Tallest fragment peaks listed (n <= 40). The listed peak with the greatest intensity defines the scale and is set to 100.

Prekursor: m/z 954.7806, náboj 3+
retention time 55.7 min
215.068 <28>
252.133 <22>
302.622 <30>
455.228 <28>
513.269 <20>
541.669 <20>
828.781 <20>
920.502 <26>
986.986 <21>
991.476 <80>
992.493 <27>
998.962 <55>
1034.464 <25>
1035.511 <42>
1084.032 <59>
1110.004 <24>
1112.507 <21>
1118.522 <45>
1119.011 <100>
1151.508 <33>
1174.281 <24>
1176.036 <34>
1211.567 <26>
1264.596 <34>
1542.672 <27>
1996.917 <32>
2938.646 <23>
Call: ATPATANPAAPDNKYDLC(+57.02)PNC(+57.02)FLQGR 90%
PTMs: carbamidomethylation on C18 and carbamidomethylation on C21 | Elemental formula: C122H188N36O40S2 | Cleavages seen: 8 of 25 | Protein match: SWIRM domain-containing protein (ASPBRDRAFT_54213, A0A1L9UKW2) | Residues: 357-382 | Protein's organism: Aspergillus brasiliensis
Fragment matches: 252.133 (b3-H2O) | 455.228 (int. PDNK) | 513.269 (b6) | 991.476 (y8) | 998.962 (y16++) | 1034.464 (y17++) | 1110.004 (y19-NH3++) | 1118.522 (y19++) | 1151.508 (y9) | 1264.596 (y10) | 1542.672 (y12) | 1996.917 (y16)

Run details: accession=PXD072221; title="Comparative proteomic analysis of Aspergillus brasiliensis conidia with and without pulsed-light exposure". The specimen is from Aspergillus brasiliensis CBS 101740. Sample details: strain: CBS 101740; material: conidia; treatment: pulsed light; dose: 1.24 J/cm2. The digest was prepared with trypsin. The peptides were measured on Q Exactive HF.